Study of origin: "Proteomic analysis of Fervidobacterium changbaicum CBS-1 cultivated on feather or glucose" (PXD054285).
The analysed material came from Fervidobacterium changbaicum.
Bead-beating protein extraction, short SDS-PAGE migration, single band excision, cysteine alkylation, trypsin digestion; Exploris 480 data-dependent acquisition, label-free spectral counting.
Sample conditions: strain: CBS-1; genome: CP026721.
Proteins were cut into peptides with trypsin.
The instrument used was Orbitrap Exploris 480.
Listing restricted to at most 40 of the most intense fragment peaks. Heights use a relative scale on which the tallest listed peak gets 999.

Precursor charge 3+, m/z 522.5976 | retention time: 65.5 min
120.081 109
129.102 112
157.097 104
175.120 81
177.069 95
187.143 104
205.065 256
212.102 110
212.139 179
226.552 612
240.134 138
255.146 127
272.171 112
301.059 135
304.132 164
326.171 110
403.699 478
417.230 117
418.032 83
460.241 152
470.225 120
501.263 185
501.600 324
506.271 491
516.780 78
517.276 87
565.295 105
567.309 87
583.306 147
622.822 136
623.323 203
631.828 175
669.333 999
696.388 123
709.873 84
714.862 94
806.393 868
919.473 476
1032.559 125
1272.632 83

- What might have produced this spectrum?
  M(ox)GVETIIHYSFPR, 99%

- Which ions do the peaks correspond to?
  [(120.081, "imm. F"), (129.102, "internal GV-CO"), (157.097, "internal GV"), (175.120, "y1"), (177.069, "a2"), (205.065, "b2"), (240.134, "b3-CH4SO"), (255.146, "y2-NH3"), (272.171, "y2"), (304.132, "b3"), (403.699, "y6++"), (460.241, "y7++"), (470.225, "b5-CH4SO"), (501.263, "precursor-CH4SO+++"), (501.600, "precursor-CH4SO+++ 13C"), (506.271, "y4"), (516.780, "y8++"), (567.309, "y9++"), (583.306, "b6-CH4SO"), (622.822, "y10-H2O++"), (623.323, "y10-H2O++ 13C"), (631.828, "y10++"), (669.333, "y5"), (696.388, "b7-CH4SO"), (709.873, "y12++"), (806.393, "y6"), (919.473, "y7"), (1032.559, "y8")]

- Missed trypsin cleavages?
  There are none.

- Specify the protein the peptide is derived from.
  DUF3798 domain-containing protein (CBS1_05965, A0ABX5QSL4), residues 148 to 160.

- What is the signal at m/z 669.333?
  The peak at m/z 669.333 belongs to y5, i.e. the last 5 residues (YSFPR), charge 1+.